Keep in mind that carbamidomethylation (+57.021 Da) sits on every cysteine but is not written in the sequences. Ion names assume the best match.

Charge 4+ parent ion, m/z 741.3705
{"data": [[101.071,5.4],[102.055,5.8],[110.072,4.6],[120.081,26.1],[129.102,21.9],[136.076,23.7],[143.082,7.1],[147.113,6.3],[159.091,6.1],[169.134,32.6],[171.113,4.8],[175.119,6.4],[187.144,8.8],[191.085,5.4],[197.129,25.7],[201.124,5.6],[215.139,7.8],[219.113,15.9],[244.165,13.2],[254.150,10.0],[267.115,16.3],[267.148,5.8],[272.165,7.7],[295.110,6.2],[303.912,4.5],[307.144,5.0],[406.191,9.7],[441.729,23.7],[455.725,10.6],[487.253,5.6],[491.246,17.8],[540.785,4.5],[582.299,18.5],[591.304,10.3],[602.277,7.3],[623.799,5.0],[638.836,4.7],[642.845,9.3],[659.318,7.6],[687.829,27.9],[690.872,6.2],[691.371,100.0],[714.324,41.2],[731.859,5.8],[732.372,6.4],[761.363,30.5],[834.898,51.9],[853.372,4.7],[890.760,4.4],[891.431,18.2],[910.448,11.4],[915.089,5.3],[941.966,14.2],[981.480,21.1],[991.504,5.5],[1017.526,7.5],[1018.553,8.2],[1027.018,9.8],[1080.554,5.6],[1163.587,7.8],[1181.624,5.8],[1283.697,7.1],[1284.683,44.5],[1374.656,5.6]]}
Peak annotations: 102.055 immonium E; 120.081 immonium F; 129.102 y1-H2O; 147.113 y1; 169.134 internal-PV-CO; 171.113 internal-VA; 187.144 internal-TI-CO; 197.129 internal-PV; 201.124 internal-VT; 215.139 internal-TI; 244.165 y2; 406.191 b8++; 455.725 b9++; 487.253 y4; 491.246 b10++; 540.785 b11++; 582.299 b12-H2O++; 591.304 b12++; 602.277 y5; 623.799 y11++; 638.836 b13-H2O++; 659.318 y12++; 687.829 y13++; 714.324 b7; 761.363 y14++; 834.898 y15++; 891.431 y16++; 910.448 b9; 941.966 y17++; 981.480 b10; 991.504 y18++; 1017.526 y9; 1027.018 y19++; 1080.554 b11; 1163.587 b12-H2O; 1374.656 y13
Putative peptide: KGPGMENPVAVTIFFGANDSSLKDENPK (prob. 99%)
Matched intensity: 59% | Bond coverage: 16 of 27 | Source protein: Isoamyl acetate-hydrolyzing esterase 1 homolog (Iah1, Q9DB29) | Location: 72-99 | Protein's organism: Mus musculus | Precursor neutral mass: 2961.453 Da

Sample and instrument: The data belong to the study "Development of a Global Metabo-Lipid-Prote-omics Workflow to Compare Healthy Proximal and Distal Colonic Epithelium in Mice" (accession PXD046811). The sample material stems from Mus musculus. Protease for the digest: trypsin. Instrument and fragmentation method: Q Exactive HF-X, HCD.